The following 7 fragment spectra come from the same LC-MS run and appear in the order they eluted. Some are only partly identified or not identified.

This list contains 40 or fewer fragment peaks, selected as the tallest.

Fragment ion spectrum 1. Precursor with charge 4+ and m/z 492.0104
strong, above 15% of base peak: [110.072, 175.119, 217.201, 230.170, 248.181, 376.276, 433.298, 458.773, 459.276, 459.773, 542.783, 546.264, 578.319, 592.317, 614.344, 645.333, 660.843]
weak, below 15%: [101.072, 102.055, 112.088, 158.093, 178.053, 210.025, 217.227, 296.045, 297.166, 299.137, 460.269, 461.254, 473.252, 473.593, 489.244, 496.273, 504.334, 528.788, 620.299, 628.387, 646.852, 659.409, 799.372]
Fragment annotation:
y1: 175.119
y4: 489.244
y5: 546.264
y6: 645.333
y13 3+: 473.593
b8 2+: 542.783
b9 2+: 592.317
b10 2+: 660.843
y1-NH3: 158.093
imm(Q): 101.072
imm(E): 102.055
imm(H): 110.072
imm(R-NH3): 112.088
intact tag: 230.170
Putative IDs:
1) [TMT6plex]-DSN[Deamidated]GRPQVVHVGGQER: 0.40

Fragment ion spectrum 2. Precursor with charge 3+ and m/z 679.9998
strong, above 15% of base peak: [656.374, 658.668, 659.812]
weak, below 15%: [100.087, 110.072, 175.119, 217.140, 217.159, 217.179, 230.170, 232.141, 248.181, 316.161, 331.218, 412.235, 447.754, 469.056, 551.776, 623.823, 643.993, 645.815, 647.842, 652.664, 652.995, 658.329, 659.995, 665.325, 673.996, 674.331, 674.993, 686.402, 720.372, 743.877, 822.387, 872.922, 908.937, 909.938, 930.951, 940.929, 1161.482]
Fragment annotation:
y1: 175.119
y6: 720.372
b1: 331.218
b4: 686.402
b5 2+: 412.235
b6 2+: 447.754
b8 2+: 551.776
b10 2+: 659.812
y6-CH4SO: 656.374
precursor-CH4SO 3+: 658.668
precursor-H2O 3+: 673.996
imm(H): 110.072
intact tag: 230.170
precursor-H2O 3+ isotope: 674.331
Putative IDs:
1) [TMT6plex]-TVQQHAGETDPVTTM[Oxidation]R, carrying a sodium ion in place of a proton (+21.982 Da) at an undetermined site: 0.35
2) [TMT6plex]-TVQQHAGETDP[Oxidation]VTTMR and a sodium ion in place of a proton (+21.982 Da), position not fixed by the fragments: 0.05

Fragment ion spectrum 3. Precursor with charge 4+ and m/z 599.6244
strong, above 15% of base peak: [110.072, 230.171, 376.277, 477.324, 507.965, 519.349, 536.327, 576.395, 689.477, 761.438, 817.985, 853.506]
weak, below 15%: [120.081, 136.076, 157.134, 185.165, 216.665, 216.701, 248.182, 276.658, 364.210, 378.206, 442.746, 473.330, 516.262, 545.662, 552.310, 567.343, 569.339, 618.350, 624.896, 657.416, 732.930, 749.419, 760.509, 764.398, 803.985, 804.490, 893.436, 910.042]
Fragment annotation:
y1: 376.277
y2: 477.324
y3: 576.395
y4: 689.477
y5: 760.509
b3: 567.343
b5 2+: 519.349
b7 2+: 624.896
b9 2+: 732.930
b10 2+: 761.438
b10 3+: 507.965
b11 2+: 817.985
b11 3+: 545.662
b12 2+: 853.506
b12 3+: 569.339
b13 2+: 910.042
imm(H): 110.072
intact tag: 230.171
Putative IDs:
1) [TMT6plex]-LSHLK[TMT6plex]PNSEGLAIVTK[TMT6plex] selected as M+1: 0.99
PTMs: a TMT 6/10/11-plex tag on the N-terminus, a TMT 6/10/11-plex tag on K5 and a TMT 6/10/11-plex tag on K16 | Calculated mass: 2393.4615 Da | Bonds covered: 10 of 15 | Protein match: Ro60, Y RNA binding protein (Ro60, A0ABK0LK12) | Residues: 206-221 | Protein's organism: Rattus norvegicus

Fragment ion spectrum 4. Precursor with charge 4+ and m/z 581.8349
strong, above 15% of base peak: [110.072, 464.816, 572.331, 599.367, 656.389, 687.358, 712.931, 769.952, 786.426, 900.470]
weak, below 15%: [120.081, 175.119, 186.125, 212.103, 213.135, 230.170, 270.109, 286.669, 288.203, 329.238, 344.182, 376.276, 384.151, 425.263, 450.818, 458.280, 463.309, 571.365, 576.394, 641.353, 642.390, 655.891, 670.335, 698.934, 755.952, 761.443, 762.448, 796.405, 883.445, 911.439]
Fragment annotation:
y1: 175.119
y2: 288.203
y3: 425.263
y3 2+: 213.135
y4: 572.331
y4 2+: 286.669
y5: 687.358
y5 2+: 344.182
y6: 786.426
y7: 900.470
b1: 329.238
b2: 458.280
b3: 571.365
b4 2+: 464.816
b7 2+: 599.367
b8 2+: 656.389
b9 2+: 712.931
b10 2+: 769.952
y5-NH3: 670.335
y7-NH3: 883.445
b10-NH3 2+: 761.443
internal PGD: 270.109
internal PGDN: 384.151
imm(H): 110.072
imm(F): 120.081
intact tag: 230.170
Putative IDs:
1) [TMT6plex]-VELK[TMT6plex]PGDNLNVN[Deamidated]FHLR: 0.99
PTMs: a TMT 6/10/11-plex tag on the N-terminus, a TMT 6/10/11-plex tag on K4 and deamidation on N12 | Calculated mass: 2323.3054 Da | Bonds covered: 13 of 15 | Protein match: Complement C3 (C3, P01026) | Residues: 462-477 | Protein's organism: Rattus norvegicus

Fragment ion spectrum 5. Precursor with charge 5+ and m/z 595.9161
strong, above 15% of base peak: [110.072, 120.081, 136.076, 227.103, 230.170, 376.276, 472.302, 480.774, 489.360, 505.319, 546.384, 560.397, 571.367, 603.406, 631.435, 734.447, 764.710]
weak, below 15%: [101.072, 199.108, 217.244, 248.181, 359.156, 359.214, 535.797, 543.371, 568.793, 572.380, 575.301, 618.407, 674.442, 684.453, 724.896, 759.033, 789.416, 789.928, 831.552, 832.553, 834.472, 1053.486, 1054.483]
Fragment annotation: none made
Putative IDs: no reliable match

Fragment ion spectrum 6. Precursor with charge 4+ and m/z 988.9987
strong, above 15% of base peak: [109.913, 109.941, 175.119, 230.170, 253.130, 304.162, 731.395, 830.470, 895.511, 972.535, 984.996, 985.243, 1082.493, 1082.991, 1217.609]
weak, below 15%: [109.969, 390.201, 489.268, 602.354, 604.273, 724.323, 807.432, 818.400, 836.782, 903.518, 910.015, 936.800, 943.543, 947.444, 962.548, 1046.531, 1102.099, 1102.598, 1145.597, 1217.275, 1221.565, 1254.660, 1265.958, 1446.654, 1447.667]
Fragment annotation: none made
Putative IDs: no confident match

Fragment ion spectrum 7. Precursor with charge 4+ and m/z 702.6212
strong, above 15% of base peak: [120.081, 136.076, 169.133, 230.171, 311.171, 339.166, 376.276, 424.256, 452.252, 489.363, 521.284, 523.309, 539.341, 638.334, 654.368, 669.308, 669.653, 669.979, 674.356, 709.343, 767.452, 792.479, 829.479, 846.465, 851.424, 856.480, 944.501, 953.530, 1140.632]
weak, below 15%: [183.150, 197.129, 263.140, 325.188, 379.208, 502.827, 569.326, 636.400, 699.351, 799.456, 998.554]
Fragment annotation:
y1: 376.276
y2: 489.363
y10 2+: 709.343
y13 2+: 851.424
b6: 846.465
internal NLP: 325.188
imm(F): 120.081
imm(Y): 136.076
intact tag: 230.171
Putative IDs:
1) [TMT6plex]-SPPYTAFLGNLPYDVTEDSIK[TMT6plex] with a sodium ion in place of a proton (+21.982 Da) (unlocalised): 0.40

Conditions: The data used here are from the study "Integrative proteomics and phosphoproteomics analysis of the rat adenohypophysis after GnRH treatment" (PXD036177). Taxonomy: Rattus norvegicus. Conditions of this sample: material: adenohypophysis; multiplexed conditions: negative control and GnRH (gonadorelin) treated. Protease: trypsin. Fragment spectra were generated by HCD and measured on Q Exactive HF.